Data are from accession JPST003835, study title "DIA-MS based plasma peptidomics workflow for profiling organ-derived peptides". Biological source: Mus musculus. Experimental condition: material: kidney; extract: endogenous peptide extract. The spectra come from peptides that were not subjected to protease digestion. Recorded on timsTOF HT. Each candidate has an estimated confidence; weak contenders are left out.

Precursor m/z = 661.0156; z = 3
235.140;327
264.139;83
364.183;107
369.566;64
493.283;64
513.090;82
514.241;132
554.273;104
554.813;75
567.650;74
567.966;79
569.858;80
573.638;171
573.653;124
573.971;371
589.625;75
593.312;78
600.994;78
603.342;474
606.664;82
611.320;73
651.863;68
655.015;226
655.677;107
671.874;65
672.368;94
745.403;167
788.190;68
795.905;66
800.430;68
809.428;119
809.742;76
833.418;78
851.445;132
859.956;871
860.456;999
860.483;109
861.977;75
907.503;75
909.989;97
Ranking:
1. YVTQFHPPHIEIQMLK: very high
Monoisotopic mass: 1980.0291 Da
Precursor error: -2.1 ppm
Share of listed intensity explained: 66%
Bond coverage: 9 of 15
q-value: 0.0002
Organism: Mus musculus
Precursor neutral mass: 1980.025 Da
Annotation:
  860.456 y14^2 isotope
  859.956 y14^2
  603.342 y10^2
  235.140 a2
  655.015 prec-H2O^3
  573.638 y14^3
  745.403 y12^2
  514.241 int. TQFH
  851.445 y14-NH3^2
  809.428 y13^2
  364.183 b3
  554.273 b9^2
  606.664 y15^3
  554.813 y9^2
  800.430 y13-H2O^2
  795.905 b13^2
  671.874 y11^2